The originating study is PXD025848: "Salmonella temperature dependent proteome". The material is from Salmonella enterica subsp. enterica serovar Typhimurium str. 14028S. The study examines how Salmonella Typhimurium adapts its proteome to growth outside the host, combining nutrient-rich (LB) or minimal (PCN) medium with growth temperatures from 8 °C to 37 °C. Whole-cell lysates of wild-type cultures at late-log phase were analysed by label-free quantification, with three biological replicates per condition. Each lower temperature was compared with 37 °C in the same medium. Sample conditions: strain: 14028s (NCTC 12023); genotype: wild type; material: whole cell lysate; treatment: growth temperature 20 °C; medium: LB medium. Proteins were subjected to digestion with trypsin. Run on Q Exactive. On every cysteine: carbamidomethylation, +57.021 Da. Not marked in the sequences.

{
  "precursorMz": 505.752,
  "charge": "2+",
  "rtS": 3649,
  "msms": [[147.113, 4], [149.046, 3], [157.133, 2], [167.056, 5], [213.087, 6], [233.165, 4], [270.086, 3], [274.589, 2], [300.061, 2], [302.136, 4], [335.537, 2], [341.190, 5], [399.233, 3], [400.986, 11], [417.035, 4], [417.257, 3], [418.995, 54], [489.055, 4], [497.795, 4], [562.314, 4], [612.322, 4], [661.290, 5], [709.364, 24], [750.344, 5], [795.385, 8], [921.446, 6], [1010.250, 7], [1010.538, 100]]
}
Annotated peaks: 302.14 y3 +PDA, 750.34 y6 +REY, 417.26 b3 +FIR, 709.36 b5 +EY, 921.45 b7 +PD, 233.17 a2
Rank 1: FIREYPDA - 95%
Modified residues: none | Chemical formula: C47H67N11O14 | Intensity explained: 16% | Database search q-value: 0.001 | Order not fixed by the main ion series: F1-I2, E4-Y5, P6-D7